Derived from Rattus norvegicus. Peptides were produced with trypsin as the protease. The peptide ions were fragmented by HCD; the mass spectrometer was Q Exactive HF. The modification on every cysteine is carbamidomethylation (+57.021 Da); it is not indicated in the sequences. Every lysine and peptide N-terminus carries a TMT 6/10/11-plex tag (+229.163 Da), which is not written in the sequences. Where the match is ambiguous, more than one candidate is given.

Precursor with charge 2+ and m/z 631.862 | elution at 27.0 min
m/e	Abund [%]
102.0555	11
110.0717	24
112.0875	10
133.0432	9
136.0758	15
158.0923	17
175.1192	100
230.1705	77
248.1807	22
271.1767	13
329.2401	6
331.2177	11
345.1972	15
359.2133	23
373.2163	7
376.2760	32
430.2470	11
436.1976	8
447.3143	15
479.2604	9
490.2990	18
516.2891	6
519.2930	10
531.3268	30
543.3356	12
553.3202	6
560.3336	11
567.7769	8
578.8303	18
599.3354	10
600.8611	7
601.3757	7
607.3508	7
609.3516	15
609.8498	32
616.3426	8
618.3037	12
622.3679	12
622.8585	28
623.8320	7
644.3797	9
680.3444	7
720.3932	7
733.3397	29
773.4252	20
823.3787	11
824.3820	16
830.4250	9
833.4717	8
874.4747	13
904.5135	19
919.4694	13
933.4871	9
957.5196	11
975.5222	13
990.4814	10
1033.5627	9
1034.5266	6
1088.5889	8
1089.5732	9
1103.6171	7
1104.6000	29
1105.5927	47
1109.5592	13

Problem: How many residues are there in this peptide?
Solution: Peptide length = 9 residues.

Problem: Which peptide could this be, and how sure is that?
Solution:
- EALTETTLR (almost certain, 99%)

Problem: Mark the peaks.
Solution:
y1: 175.12
y4: 490.30
y6: 720.39
y7: 833.47
y8: 904.51
b1: 359.21
b2: 430.25
b3: 543.34
b4: 644.38
b5: 773.43
b6: 874.47
b7: 975.52
y1-NH3: 158.09
y2-NH3: 271.18
b7-H2O: 957.52
a1: 331.22
prec-H2O 2+: 622.86
immonium E: 102.06
immonium R-NH3: 112.09
whole tag: 230.17

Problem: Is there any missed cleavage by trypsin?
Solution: There are none.